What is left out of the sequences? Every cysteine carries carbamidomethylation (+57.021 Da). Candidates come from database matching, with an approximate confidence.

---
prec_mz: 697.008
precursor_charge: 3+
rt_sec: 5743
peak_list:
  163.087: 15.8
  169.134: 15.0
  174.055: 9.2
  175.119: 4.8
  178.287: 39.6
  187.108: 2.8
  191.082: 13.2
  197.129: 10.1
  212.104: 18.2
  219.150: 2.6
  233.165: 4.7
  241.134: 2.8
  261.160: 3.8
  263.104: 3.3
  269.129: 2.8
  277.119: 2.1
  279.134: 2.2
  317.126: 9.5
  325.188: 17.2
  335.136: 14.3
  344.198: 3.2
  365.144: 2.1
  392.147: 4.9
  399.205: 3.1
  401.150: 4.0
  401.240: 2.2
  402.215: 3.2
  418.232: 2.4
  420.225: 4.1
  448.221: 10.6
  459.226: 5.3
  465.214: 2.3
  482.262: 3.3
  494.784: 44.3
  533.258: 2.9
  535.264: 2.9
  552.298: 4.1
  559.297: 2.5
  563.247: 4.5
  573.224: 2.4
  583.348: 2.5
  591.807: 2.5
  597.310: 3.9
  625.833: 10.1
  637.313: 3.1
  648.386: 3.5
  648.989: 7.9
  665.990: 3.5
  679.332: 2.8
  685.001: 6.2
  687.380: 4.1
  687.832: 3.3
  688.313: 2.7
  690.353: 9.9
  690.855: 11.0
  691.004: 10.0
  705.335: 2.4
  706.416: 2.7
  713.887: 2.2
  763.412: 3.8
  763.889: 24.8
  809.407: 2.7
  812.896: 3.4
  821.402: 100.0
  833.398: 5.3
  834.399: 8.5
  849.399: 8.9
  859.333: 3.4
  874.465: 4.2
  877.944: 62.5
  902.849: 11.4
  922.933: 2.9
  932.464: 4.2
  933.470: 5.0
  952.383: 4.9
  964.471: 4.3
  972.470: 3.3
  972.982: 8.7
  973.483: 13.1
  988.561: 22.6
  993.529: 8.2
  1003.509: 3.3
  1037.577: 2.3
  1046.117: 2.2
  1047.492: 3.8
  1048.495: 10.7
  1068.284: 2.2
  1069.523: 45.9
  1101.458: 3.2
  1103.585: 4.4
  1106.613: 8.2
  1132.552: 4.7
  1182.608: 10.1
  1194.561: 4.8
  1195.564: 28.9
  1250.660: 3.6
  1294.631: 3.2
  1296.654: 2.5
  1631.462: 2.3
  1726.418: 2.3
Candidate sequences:
1. GSW[Trp->Kynurenin]LDFEFDPKDNLFVR - 90%
PTMs: oxidation to kynurenine on W3 | Formula: C97H137N23O29 | Protein match: DNA-directed RNA polymerase subunit beta (rpoB, P0A8V4) | Taxon: Escherichia coli | Neutral mass: 2088.002 Da | Order taken from the database: G1-S2, P10-K11, N13-V16
Fragment annotation:
y_1 175.119
internal LF-CO 233.165
internal LF 261.160
internal DF 263.104
internal FE 277.119
b_3-H2O 317.126
b_3 335.136
internal DFE 392.147
a_4 420.225
b_4 448.221
y_8^2 494.784
y_9^2 552.298
b_5 563.247
y_10^2 625.833
y_5 648.386
y_15^3 648.989
y_11^2 690.353
y_11^2+i 690.855
prec-H2O^3 691.004
y_6 763.412
y_12^2 763.889
y_13-NH3^2 812.896
y_13^2 821.402
y_14^2 877.944
y_15-NH3^2 964.471
y_15^2 972.982
y_15^2+i 973.483
y_8 988.561
b_9 1101.458
y_9 1103.585
y_10 1250.660

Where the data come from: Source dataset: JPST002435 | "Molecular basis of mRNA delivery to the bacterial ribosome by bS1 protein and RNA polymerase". Origin (species): Escherichia coli. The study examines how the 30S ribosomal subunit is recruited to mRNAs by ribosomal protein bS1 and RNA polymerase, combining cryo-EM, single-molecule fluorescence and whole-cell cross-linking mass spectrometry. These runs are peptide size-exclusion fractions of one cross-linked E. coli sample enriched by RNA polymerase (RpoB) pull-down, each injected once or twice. Recorded for this sample: fraction: peptide SEC fraction 10. Proteolysis: trypsin. Instrument used: Orbitrap Fusion Lumos. Fragmentation used: HCD.